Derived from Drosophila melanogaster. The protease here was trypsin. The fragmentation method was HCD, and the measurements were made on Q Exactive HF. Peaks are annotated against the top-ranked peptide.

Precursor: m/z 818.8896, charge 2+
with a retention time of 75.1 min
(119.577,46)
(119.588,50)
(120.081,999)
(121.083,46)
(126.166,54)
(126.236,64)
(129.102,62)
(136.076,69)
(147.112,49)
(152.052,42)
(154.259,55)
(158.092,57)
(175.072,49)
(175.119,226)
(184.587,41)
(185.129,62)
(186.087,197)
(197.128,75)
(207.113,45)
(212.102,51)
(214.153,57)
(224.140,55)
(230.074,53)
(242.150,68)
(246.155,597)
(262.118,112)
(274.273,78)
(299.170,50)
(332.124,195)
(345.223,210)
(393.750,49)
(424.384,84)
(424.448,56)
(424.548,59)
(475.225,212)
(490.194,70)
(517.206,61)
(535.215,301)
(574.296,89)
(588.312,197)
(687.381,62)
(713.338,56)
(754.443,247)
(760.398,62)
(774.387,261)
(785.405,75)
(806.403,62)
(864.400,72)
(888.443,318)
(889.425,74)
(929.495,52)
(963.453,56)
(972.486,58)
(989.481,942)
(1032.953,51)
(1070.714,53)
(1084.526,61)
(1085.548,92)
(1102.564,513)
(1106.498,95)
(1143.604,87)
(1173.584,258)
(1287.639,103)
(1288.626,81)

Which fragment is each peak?
120.081 immonium F | 121.083 immonium F isotope | 158.092 y1-NH3 | 175.072 a2 | 175.119 y1 | 185.129 internal-AL | 186.087 internal-NA | 246.155 y2 | 262.118 internal-FN | 299.170 internal-NAL | 332.124 b3-H2O | 475.225 y4 | 517.206 b5-H2O | 535.215 b5 | 588.312 y5 | 774.387 y6 | 888.443 y7 | 989.481 y8 | 1085.548 y9-NH3 | 1102.564 y9 | 1173.584 y10 | 1287.639 y11

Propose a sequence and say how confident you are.
DSFNALTNWLNDAR - 0.99

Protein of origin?
small monomeric GTPase (Rab4-RB, B5RJE3), residues 138 to 151; it is shared, with other genes numbering 1.

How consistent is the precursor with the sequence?
That is an error of +0.3 ppm, since the calculated m/z is 818.8893.